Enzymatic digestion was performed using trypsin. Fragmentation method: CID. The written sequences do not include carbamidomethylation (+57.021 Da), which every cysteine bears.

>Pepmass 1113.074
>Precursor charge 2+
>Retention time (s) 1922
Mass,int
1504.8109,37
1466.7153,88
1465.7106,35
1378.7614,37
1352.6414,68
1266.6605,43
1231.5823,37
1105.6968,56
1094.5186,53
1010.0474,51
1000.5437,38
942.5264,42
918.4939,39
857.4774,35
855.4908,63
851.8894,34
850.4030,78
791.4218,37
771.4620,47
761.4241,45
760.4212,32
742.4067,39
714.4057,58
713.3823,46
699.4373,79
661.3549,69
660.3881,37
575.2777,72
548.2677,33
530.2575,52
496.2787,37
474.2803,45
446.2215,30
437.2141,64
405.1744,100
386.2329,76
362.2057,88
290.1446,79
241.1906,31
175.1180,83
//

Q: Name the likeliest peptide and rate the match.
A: TLFGEIVLSGGSTLFQGLDDR (prob. 99%)

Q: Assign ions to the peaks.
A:
175.1180: y1
290.1446: y2
362.2057: b3
405.1744: y3
530.2575: b5-18
548.2677: b5
575.2777: y5
661.3549: b6
742.4067: b7-18
760.4212: b7
850.4030: y7
855.4908: b8-18
942.5264: b9-18
1352.6414: y13
1465.7106: y14
1504.8109: b15-18

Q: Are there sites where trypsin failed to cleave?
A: No missed cleavages.

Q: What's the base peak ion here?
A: The peak at m/z 405.1744 is assigned to y3, which represents the last 3 residues (DDR), charge 1+.

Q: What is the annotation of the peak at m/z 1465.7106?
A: The ion y14 gives the peak at m/z 1465.7106; it corresponds to the last 14 residues (LSGGSTLFQGLDDR), charge 1+.